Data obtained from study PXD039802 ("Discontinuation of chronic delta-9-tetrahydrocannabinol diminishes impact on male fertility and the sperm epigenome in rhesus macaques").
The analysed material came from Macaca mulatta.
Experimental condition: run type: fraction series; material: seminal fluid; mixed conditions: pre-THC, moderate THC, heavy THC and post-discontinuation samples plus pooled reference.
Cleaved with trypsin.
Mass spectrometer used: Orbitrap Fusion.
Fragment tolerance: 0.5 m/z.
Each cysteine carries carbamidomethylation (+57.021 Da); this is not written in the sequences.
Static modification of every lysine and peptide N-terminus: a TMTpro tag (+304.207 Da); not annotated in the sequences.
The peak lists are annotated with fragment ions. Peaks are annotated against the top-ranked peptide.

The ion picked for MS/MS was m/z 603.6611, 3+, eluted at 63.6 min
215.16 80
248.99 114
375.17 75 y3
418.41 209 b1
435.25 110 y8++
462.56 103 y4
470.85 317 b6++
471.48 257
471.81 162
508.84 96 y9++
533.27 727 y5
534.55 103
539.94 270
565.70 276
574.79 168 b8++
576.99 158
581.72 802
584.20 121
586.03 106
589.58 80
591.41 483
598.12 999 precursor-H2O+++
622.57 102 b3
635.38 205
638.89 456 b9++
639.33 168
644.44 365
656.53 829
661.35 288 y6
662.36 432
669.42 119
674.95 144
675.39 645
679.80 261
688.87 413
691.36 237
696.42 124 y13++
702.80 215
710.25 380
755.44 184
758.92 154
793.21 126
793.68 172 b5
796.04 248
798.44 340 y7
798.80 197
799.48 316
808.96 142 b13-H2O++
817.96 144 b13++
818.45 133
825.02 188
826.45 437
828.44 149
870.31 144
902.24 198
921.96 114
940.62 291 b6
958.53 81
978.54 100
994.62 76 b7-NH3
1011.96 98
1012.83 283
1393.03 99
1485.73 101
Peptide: LFGGNFAHQASVTR 99%
Modified residues: only the fixed ones; Formula: C75[13C]7H126N22[15N]2O22; Theoretical neutral mass: 1807.9654 Da; Explained intensity: 31%; Cleavages seen: 10 of 13; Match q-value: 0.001; Measured neutral mass: 1807.961 Da